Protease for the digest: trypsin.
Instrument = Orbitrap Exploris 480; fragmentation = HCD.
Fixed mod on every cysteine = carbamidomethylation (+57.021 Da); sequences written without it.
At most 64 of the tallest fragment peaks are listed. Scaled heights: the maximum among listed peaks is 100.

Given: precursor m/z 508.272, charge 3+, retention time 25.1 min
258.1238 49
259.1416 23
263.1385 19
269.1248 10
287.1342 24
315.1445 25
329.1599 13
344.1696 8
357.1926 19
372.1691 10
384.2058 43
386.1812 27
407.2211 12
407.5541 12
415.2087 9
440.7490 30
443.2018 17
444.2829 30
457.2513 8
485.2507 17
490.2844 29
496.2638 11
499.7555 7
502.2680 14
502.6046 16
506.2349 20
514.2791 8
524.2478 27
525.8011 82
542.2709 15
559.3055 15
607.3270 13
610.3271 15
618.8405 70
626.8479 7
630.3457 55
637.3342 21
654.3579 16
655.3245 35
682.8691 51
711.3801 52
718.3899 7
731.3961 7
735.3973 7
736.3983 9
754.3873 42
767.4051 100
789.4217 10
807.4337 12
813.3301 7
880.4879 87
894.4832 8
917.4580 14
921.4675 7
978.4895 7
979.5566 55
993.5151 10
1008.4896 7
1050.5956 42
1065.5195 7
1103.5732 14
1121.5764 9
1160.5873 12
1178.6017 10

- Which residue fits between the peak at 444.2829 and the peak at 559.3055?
  The two peaks differ by 115.0226; this matches aspartate (D), residue mass 115.0269.

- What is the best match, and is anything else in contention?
  TGGAWAVIHADSLPK [confident]

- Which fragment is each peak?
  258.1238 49 internal AW
259.1416 23 a4
263.1385 19 none
269.1248 10 b4-H2O
287.1342 24 b4
315.1445 25 internal GAW
329.1599 13 internal AWA
344.1696 8 none
357.1926 19 internal WAV
372.1691 10 internal GGAW
384.2058 43 y7^2
386.1812 27 internal GAWA
407.2211 12 none
407.5541 12 none
415.2087 9 none
440.7490 30 y8^2
443.2018 17 none
444.2829 30 y4
457.2513 8 none
485.2507 17 none
490.2844 29 y9^2
496.2638 11 none
499.7555 7 none
502.2680 14 parent-H2O^3
502.6046 16 parent-H2O^3+i
506.2349 20 none
514.2791 8 none
524.2478 27 none
525.8011 82 y10^2
542.2709 15 none
559.3055 15 y5
607.3270 13 none
610.3271 15 y11-NH3^2
618.8405 70 y11^2
626.8479 7 none
630.3457 55 y6
637.3342 21 none
654.3579 16 y12^2
655.3245 35 none
682.8691 51 y13^2
711.3801 52 y14^2
718.3899 7 none
731.3961 7 none
735.3973 7 none
736.3983 9 none
754.3873 42 none
767.4051 100 y7
789.4217 10 none
807.4337 12 none
813.3301 7 none
880.4879 87 y8
894.4832 8 none
917.4580 14 none
921.4675 7 none
978.4895 7 none
979.5566 55 y9
993.5151 10 none
1008.4896 7 none
1050.5956 42 y10
1065.5195 7 none
1103.5732 14 none
1121.5764 9 none
1160.5873 12 none
1178.6017 10 none

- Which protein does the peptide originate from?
  NADH-quinone oxidoreductase subunit C (nuoC, A0A4Y6CT84), residues 20 to 34.

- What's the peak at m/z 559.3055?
  The peak at m/z 559.3055 is assigned to y5, which represents the last 5 residues (DSLPK), charge 1+.